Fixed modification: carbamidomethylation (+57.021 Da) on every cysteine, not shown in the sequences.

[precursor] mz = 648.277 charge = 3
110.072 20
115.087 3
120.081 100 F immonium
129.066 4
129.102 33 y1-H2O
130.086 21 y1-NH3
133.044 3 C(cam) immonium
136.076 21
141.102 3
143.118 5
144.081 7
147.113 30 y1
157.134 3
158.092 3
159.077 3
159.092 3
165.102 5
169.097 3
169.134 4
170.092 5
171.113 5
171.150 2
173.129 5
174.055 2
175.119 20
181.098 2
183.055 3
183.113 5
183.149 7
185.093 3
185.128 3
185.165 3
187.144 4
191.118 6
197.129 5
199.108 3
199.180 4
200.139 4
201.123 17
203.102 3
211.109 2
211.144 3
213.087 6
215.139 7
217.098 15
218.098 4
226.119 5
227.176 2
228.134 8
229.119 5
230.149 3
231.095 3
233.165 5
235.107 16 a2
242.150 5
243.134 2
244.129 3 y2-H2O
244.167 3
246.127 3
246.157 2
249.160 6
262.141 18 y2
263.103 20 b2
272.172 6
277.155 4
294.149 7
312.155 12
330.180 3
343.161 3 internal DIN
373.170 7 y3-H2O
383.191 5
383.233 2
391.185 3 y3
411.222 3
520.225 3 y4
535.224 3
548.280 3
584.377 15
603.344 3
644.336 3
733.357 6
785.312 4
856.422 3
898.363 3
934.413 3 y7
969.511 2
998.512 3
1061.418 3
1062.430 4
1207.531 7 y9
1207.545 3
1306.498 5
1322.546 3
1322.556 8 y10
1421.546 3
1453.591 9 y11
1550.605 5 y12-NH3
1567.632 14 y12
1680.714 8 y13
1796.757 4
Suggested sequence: FDINMDCLREEEEDK, 0.99
PTMs: only the fixed ones
Elemental formula: C79H123N21O32S2
Measured neutral mass: 1941.809 Da
Residues the ladder does not order: F1-D2, C7-L8, R9-E11

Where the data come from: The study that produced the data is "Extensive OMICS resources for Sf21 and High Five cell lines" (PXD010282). Species listed for the study: Spodoptera frugiperda and Trichoplusia ni. Conditions of this sample: strain: Sf21; material: cells; extract: tryptic peptides, high pH reversed-phase prefractionated; method: MaxQuant Andromeda peak list, HCD FTMS. Proteins were proteolysed with trypsin. Where isotope peaks gave a fragment's charge, it was converted to its singly charged m/z.